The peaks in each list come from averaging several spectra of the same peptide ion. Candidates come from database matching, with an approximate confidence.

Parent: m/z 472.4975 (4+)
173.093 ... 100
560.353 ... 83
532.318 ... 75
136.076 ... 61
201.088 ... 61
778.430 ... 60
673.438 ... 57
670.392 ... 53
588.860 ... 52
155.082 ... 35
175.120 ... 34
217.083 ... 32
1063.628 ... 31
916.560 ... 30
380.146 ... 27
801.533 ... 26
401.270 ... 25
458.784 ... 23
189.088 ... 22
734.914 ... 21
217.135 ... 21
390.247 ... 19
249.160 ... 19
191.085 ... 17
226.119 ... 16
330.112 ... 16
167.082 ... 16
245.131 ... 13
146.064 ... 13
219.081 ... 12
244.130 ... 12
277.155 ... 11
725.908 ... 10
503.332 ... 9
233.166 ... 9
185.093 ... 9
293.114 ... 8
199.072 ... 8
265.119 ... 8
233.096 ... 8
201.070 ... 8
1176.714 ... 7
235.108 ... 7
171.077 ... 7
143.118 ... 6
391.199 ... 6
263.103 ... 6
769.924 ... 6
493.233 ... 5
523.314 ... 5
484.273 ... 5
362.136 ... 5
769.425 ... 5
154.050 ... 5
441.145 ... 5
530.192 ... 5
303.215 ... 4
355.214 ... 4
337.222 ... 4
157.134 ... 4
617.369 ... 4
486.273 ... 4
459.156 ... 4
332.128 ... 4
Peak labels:
136.076 → immonium Y
173.093 → a(2)+
175.120 → y(1)+
189.088 → internal-SE-CO
191.085 → internal-MS-CO
199.072 → internal-SE-H2O
201.070 → internal-MS-H2O
201.088 → b(2)+
217.083 → internal-SE
219.081 → internal-MS
235.108 → internal-FD-CO
244.130 → internal-DK
249.160 → internal-YL-CO
263.103 → internal-FD
265.119 → internal-EY-CO
277.155 → internal-YL
293.114 → internal-EY
303.215 → y(2)+
332.128 → b(3)+
337.222 → y(6)++
355.214 → y(9)+++
362.136 → internal-SEY-H2O
380.146 → internal-SEY
390.247 → y(3)+
391.199 → internal-FDK
401.270 → y(7)++
458.784 → y(8)++
493.233 → internal-SEYL
503.332 → y(4)+
523.314 → y(9)-H2O++
530.192 → b(5)-H2O+
532.318 → y(9)++
560.353 → y(5)+
588.860 → y(10)++
670.392 → y(11)++
673.438 → y(6)+
725.908 → y(12)-H2O++
734.914 → y(12)++
769.425 → y(13)-H2O++
769.924 → y(13)-NH3++
778.430 → y(13)++
801.533 → y(7)+
916.560 → y(8)+
1063.628 → y(9)+
1176.714 → y(10)+
Proposed sequence: AEMSEYLFDKLGLSKR, near certain, 99%
PTMs: none
Formula: C84H135N21O26S
Theoretical neutral mass: 1885.9608 Da
Intensity explained: 84%
Species: Escherichia coli

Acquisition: Species sampled: Escherichia coli. Fragmentation method: HCD.